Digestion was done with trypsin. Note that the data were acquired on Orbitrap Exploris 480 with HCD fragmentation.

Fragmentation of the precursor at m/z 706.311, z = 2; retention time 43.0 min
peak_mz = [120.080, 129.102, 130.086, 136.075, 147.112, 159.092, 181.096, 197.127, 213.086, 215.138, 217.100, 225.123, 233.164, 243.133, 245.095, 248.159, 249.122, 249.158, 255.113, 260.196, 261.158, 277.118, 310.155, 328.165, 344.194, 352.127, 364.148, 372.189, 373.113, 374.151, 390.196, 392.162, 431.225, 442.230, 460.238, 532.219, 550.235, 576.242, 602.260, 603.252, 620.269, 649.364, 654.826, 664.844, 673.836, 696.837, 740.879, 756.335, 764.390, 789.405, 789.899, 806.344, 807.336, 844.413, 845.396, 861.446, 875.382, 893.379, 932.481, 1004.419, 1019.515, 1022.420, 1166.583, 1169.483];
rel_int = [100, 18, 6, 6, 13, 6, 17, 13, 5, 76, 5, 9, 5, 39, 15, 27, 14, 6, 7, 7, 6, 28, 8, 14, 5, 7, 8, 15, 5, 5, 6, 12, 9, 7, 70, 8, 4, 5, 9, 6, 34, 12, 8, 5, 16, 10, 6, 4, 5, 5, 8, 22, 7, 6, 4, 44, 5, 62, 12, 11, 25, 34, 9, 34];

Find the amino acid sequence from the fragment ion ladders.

A precursor at m/z 706.311 with charge 2+ means a neutral mass of 1410.607 Da.

The y-ion series, read from the C-terminus, with a start of 19.018 (water plus a proton):
y1 147.112: +128.094 = K
y2 248.159: +101.047 = T
y4 460.238: +212.079 = tentatively D + P, order unknown
y5 620.269: +160.031 = C(+57.02)
y6 806.344: +186.075 = W
y7 893.379: +87.035 = S
y8 1022.420: +129.041 = E
y9 1169.483: +147.063 = F
Difference between MH+ and the last y ion: 242.13 = tentatively E + L/I, or K + N, order unknown

Combined: [242.13]FESWC(cam)[212.079]TK. These steps give only the mass of each gap.

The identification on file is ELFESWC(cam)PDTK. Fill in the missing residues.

242.13: EL, 242.127 by calculation
212.079: PD, 212.080 by calculation
Whole peptide: calculated 1410.613 Da, measured 1410.607.

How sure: 0.99
Peaks accounted for: 120.080 immonium F, 129.102 y1-H2O, 130.086 y1-NH3, 147.112 y1, 159.092 immonium W, 213.086 internal PD, 215.138 a2, 225.123 b2-H2O, 233.164 internal LF-CO, 243.133 b2, 248.159 y2, 249.122 internal FE-CO, 261.158 internal LF, 277.118 internal FE, 364.148 internal FES, 372.189 b3-H2O, 373.113 internal C(cam)PD, 442.230 y4-H2O, 460.238 y4, 576.242 y9-H2O^2+, 602.260 y5-H2O, 620.269 y5, 806.344 y6, 893.379 y7, 1004.419 y8-H2O, 1022.420 y8, 1169.483 y9